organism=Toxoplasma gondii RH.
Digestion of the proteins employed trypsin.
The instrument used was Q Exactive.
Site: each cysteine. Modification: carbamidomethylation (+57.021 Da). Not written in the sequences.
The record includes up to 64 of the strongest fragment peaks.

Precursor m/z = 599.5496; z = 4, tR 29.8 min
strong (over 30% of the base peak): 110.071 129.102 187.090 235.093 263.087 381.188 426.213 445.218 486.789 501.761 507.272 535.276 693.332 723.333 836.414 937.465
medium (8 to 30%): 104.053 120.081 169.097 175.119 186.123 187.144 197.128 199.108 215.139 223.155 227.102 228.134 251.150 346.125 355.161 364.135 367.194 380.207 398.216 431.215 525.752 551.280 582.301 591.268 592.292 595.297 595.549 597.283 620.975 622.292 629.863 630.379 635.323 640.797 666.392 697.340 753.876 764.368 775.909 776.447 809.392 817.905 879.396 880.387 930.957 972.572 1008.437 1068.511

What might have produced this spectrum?
#1 HLFHPEQLISGKEDAAN[Deamidated]NFAR: fairly confident, 95%

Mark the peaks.
175.119 y1; 507.272 y4; 622.292 y5; 693.332 y6; 764.368 y7; 879.396 y8; 1008.437 y9; 597.283 y11++; 640.797 y12++; 697.340 y13++; 753.876 y14++; 817.905 y15++; 930.957 y17++; 620.975 y17+++; 251.150 b2; 398.216 b3; 535.276 b4; 381.188 b6++; 445.218 b7++; 501.761 b8++; 809.392 y15-NH3++; 380.207 b3-H2O; 223.155 a2; 595.297 p-NH3++++; 355.161 internal-PEQ; 110.071 H immonium; 120.081 F immonium; 595.549 p-NH3++++ isotope

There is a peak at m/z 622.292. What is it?
Identity of m/z 622.292: y5 - the last 5 residues (NNFAR), charge 1+.

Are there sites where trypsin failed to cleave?
missed=1; after K12.

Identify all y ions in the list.
y1, y4, y5, y6, y7, y8, y9, y11, y12, y13, y14, y15 and y17.